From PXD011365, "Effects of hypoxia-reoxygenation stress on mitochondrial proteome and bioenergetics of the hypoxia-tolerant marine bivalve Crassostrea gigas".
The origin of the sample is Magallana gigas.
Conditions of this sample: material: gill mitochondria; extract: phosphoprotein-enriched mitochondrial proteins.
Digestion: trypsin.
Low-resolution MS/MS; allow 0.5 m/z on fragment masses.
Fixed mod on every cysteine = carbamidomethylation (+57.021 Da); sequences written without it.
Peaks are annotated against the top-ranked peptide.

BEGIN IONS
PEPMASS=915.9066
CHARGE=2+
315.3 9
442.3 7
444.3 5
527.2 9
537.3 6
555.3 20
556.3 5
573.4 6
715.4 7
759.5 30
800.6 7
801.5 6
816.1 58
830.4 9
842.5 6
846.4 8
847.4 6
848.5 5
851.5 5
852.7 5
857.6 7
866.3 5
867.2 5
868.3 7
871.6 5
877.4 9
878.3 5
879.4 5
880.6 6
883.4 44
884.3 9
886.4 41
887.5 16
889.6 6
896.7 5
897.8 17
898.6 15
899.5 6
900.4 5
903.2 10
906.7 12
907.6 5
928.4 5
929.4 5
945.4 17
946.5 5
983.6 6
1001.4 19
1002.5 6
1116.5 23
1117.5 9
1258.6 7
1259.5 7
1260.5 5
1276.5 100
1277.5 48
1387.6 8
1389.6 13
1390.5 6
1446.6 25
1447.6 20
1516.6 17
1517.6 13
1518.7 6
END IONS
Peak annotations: 315.3 is y3+; 444.3 is y4+; 573.4 is y5+; 886.4 is y8+; 1001.4 is y9+; 1116.5 is y10+; 1276.5 is y11+; 1389.6 is y12+; 1446.6 is y13+; 1517.6 is y14+; 759.5 is y14++; 816.1 is y15++; 880.6 is y16++; 442.3 is b5+; 555.3 is b6+; 715.4 is b7+; 830.4 is b8+; 945.4 is b9+; 1387.6 is b13+; 1516.6 is b14+; 1259.5 is y11-NH3+; 537.3 is b6-H2O+; 928.4 is b9-NH3+; 527.2 is a6+; 906.7 is prec-H2O++; 887.5 is y8+ iso1; 946.5 is b9+ iso1; 1002.5 is y9+ iso1; 1117.5 is y10+ iso1; 1260.5 is y11-NH3+ iso1; 1277.5 is y11+ iso1; 1390.5 is y12+ iso1; 1447.6 is y13+ iso1; 1518.7 is y14+ iso1
Hits:
* AELAGICDDPSEEEPAK - 0.99
Modified residues: only the fixed ones; Chemical formula: C75H119N19O32S; Calculated monoisotopic mass: 1829.7989 Da; Mass error: -0.2 ppm; Matched intensity: 71%; Bond coverage: 12 of 16; Observed mass: 1829.799 Da